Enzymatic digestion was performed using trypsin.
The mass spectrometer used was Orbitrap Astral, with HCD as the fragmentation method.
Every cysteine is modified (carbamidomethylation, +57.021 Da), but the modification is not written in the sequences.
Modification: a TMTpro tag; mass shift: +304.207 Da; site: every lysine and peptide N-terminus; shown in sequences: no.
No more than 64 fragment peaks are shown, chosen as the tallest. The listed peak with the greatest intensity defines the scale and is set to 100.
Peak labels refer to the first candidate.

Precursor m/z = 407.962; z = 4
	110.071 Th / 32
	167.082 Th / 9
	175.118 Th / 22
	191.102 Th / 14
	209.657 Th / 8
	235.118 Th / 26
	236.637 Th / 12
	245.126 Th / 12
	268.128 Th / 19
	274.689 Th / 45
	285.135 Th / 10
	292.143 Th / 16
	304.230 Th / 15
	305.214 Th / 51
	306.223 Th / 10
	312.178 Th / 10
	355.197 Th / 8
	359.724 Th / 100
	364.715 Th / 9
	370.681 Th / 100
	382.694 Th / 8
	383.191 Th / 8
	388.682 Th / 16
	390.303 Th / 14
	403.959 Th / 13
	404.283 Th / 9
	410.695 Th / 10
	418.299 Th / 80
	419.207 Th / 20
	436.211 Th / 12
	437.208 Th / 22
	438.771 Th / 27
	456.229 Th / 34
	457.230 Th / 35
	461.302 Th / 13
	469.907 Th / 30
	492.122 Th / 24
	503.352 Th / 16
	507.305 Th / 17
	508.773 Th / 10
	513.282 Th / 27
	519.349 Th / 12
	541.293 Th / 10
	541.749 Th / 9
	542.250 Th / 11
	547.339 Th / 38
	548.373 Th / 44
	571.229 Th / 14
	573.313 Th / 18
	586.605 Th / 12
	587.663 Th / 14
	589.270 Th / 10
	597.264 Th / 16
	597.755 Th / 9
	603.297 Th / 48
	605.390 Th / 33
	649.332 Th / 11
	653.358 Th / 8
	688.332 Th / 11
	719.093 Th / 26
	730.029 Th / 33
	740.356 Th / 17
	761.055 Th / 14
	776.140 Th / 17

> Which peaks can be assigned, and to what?
175.12 (y1); 312.18 (y2); 456.23 (y4); 603.30 (y5); 740.36 (y6); 370.68 (y6++); 419.21 (y7++); 541.75 (y9++); 418.30 (b1); 547.34 (b2); 191.10 (y3-H2O++); 410.70 (y7-NH3++); 597.26 (y10-H2O++); 597.76 (y10-NH3++); 390.30 (a1); 519.35 (a2); 110.07 (Imm-H); 305.21 (cleaved tag); 542.25 (y9++ 13C)

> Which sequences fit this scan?
LEMNPHFGSHR
How sure: confident